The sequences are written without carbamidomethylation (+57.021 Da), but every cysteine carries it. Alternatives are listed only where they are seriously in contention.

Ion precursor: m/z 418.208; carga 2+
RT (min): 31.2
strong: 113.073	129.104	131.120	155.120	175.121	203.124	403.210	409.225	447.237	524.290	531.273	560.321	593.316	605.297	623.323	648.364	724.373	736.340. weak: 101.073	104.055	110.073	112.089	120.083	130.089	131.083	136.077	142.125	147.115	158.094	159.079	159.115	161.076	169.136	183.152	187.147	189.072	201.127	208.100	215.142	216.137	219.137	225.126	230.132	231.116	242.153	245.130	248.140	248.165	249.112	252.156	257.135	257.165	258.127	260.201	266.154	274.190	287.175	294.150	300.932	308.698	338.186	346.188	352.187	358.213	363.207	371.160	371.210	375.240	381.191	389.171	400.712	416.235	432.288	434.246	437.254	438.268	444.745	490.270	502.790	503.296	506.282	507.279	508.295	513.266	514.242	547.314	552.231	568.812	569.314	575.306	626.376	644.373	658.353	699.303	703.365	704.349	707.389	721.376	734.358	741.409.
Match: VMDDLSR
Assignment confidence: 95%
Alternative assignments: none close
PTMs: none
Chemical formula: C33H58N10O13S
Share of listed intensity explained: 17%
Bonds covered: 5 of 6
Protein's organism: Carnobacterium maltaromaticum
Peak labels: 605.30 (y(5)); 175.12 (y(1)); 203.12 (a(2)); 736.34 (y(6)); 375.24 (y(3)); 231.12 (b(2)); 104.06 (imm. M); 490.27 (y(4)); 158.09 (y(1)-NH3); 112.09 (imm. R-NH3); 245.13 (y(2)-NH3); 358.21 (y(3)-NH3); 294.15 (y(5)-H2O 2+)

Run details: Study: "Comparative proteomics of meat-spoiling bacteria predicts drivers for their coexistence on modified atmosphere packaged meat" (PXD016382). Conditions of this sample: material: bacterial cells; medium: meat simulation medium; time: exponential growth phase. Protein cleavage by trypsin. MS2 spectra: HCD, acquired on Q Exactive HF-X.